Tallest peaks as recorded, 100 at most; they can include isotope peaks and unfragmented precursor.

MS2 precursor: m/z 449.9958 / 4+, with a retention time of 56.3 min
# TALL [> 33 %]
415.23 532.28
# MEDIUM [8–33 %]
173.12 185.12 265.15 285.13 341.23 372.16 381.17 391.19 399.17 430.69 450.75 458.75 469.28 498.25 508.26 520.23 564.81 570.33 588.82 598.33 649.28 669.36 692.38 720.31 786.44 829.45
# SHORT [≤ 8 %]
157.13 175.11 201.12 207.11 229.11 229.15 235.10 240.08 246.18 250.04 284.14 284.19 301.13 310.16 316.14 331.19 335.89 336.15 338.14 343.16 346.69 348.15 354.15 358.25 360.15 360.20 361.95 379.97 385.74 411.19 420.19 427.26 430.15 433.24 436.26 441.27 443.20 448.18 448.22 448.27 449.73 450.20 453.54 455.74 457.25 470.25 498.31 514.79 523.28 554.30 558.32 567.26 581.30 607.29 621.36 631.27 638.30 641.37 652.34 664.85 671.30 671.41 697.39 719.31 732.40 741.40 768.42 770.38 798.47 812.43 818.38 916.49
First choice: RLAQEALDAANEALRR
Confidence: fairly confident
Other possibilities: nothing close
Modifications: none | Chemical formula: C74H129N27O25 | Theoretical neutral mass: 1795.9653 Da | Matched intensity: 23% | Backbone bonds with an ion: 6 of 15 | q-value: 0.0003 | From protein: Phage particle protein (gp38, A9J7C7) | Protein's organism: Pseudomonas phage | Precursor neutral mass: 1795.954 Da
Interpreted peaks:
341.23	b3+
415.23	y7++
469.28	b4+
498.31	y4-NH3+
508.26	y9++
564.81	y10++
570.33	a5+
581.30	b5-NH3+
598.33	b5+
652.34	b6-NH3+
664.85	y12++
669.36	b6+
741.40	y6-NH3+
812.43	y7-NH3+
829.45	y7+

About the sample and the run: Species sampled: Pseudomonas phage LUZ19. Enzyme used for proteolysis: trypsin. Spectra from impact II.